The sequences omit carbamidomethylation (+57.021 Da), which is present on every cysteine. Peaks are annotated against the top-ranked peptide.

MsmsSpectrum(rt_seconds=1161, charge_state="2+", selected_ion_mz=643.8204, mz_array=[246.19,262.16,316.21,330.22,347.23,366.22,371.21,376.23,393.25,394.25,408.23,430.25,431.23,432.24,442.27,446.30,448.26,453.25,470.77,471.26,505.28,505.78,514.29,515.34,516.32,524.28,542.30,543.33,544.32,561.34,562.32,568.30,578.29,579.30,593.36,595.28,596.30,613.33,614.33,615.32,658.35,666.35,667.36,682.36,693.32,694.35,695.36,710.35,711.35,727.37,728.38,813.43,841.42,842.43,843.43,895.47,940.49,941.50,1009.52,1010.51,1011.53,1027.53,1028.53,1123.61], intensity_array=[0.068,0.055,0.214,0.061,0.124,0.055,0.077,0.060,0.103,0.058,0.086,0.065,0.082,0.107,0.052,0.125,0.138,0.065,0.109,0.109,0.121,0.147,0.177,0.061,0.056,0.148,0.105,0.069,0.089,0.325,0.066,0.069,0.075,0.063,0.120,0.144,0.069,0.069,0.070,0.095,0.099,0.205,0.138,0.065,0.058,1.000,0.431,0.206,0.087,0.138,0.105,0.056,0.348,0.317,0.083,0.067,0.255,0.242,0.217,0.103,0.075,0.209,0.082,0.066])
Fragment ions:
347.23 → y3
446.30 → y4
593.36 → y5
366.22 → b3
595.28 → b5
694.35 → b6
841.42 → b7
940.49 → b8
470.77 → b8++
1027.53 → b9
514.29 → b9++
330.22 → y3-NH3
578.29 → b5-NH3
1009.52 → b9-H2O
1123.61 → b10-NH3
453.25 → a4
666.35 → a6
813.43 → a7
596.30 → b5 13C
695.36 → b6 13C
1028.53 → b9 13C
Best candidate: DHLDNVFVSIQ
Estimated probability: 0.99
Mods: none | Precursor mass error: -3.1 ppm | Share of listed intensity explained: 46% | Bonds covered: 6 of 10 | Taxon: Saccharomyces cerevisiae | Neutral mass: 1285.626 Da | Termini: one end was not made by the enzyme | Residues the ladder does not order: D1-L3, D4-N5, I10-Q11

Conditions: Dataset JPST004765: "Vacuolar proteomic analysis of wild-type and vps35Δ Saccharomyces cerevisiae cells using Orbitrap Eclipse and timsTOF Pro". Organism: Saccharomyces cerevisiae. The sample was digested using trypsin. Fragment tolerance: 0.5 m/z.